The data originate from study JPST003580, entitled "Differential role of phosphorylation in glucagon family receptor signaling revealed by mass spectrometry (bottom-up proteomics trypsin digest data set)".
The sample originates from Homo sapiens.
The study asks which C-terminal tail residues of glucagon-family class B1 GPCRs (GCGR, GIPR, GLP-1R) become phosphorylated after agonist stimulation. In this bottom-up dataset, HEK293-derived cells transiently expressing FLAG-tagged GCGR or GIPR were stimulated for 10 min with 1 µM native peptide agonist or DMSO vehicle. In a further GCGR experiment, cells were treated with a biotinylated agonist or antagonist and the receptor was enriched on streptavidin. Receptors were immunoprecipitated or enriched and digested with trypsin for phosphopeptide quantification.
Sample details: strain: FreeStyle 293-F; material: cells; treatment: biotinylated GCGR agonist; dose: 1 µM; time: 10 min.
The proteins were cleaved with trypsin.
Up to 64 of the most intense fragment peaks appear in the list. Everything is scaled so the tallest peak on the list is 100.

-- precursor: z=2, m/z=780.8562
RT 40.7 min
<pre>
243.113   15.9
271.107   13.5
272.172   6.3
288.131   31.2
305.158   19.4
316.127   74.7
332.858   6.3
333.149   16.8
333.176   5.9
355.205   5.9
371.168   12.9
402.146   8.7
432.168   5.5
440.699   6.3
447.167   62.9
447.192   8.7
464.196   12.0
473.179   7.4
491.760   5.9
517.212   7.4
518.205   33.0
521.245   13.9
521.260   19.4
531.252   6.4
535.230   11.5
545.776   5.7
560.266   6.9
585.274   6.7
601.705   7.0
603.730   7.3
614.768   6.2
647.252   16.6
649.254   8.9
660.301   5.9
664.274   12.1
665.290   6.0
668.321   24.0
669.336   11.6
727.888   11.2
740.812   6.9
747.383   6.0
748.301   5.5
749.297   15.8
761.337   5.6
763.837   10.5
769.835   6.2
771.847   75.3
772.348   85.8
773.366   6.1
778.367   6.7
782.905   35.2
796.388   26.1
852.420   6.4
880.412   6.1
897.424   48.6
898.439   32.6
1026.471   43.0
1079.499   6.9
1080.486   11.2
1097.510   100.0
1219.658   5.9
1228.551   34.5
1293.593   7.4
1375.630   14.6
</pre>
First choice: [+57.0215]-QFMAETQFTSGEK [weak, 50%]
Ions assigned: 1097.510 y10; 772.348 precursor-NH3++; 771.847 precursor-H2O++; 316.127 b2-NH3; 447.167 b3-NH3; 897.424 y8; 1026.471 y9; 1228.551 b10; 518.205 b4-NH3; 796.388 y7; 668.321 y6; 305.158 a2; 521.260 y5; 333.149 b2; 647.252 b5-NH3; 1375.630 y12; 664.274 b5; 464.196 b3; 535.230 b4; 1080.486 y10-NH3; 1079.499 y10-H2O; 778.367 y7-H2O; 440.699 y8-NH3++; 614.768 y11++; 880.412 y8-NH3; 333.176 y3; 748.301 b6-NH3